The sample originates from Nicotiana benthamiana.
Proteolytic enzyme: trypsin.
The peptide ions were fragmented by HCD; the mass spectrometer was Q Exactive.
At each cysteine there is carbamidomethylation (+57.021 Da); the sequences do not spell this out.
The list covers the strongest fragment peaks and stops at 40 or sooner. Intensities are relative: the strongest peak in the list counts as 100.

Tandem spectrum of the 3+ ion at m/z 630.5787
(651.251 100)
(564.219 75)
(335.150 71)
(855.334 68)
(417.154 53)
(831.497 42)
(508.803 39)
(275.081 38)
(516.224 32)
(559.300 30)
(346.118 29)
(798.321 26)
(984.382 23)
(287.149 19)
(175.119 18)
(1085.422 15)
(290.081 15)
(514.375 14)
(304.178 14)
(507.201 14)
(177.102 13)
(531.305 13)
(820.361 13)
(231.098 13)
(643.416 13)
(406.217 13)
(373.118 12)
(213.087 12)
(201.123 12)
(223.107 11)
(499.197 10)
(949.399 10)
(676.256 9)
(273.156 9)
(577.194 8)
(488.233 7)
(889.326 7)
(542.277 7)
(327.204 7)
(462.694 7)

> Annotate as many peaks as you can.
175.119	y1 +R
335.150	y2 +C
507.201	y4 +GD
564.219	y5 +G
651.251	y6 +S
798.321	y7 +F
855.334	y8 +G
984.382	y9 +E
1085.422	y10 +T
275.081	b2 +NC
346.118	b3 +A
417.154	b4 +A
516.224	b5 +V
676.256	b6 +C
499.197	b5-NH3
889.326	b8-NH3
213.087	int ET-H2O
231.098	int ET
290.081	int CE

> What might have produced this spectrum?
NCAAVCETEGFSGGDCR [high, 99%]